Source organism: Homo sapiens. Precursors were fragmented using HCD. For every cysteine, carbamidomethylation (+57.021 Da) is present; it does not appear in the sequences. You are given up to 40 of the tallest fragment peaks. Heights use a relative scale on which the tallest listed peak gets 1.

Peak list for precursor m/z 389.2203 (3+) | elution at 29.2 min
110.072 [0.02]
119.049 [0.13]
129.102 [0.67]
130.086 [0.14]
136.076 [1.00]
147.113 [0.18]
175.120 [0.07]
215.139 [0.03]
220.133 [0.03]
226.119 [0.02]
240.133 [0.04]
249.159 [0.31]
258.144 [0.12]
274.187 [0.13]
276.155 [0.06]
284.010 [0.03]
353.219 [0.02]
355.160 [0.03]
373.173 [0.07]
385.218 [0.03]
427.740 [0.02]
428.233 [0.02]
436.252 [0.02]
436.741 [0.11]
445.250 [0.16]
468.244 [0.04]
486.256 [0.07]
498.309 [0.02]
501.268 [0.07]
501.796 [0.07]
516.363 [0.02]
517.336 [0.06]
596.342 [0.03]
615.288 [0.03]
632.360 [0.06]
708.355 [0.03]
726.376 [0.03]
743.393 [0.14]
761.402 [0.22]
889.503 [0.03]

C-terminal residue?
It is lysine (K).

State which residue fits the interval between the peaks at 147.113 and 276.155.
Delta = 129.042; match: glutamate (E) (residue mass 129.043).

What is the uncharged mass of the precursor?
Result 1164.639 Da; calc: (m/z − 1.00728) × 3.

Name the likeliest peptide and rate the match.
{"YIKEDKLEK": "99%"}

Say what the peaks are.
y1-H2O+ 129.10
y1-NH3+ 130.09
Imm-Y 136.08
y1+ 147.11
a2+ 249.16
y2-H2O+ 258.14
y2+ 276.16
KED-H2O internal 355.16
KED internal 373.17
y7-H2O++ 436.25
b7-H2O++ 436.74
y7++ 445.25
IKED internal 486.26
b8-H2O++ 501.27
y8++ 501.80
y4+ 517.34
y5+ 632.36
y6-H2O+ 743.39
y6+ 761.40
y7+ 889.50

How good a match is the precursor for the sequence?
Theoretical m/z = 389.2203, thus error = 0.0 ppm.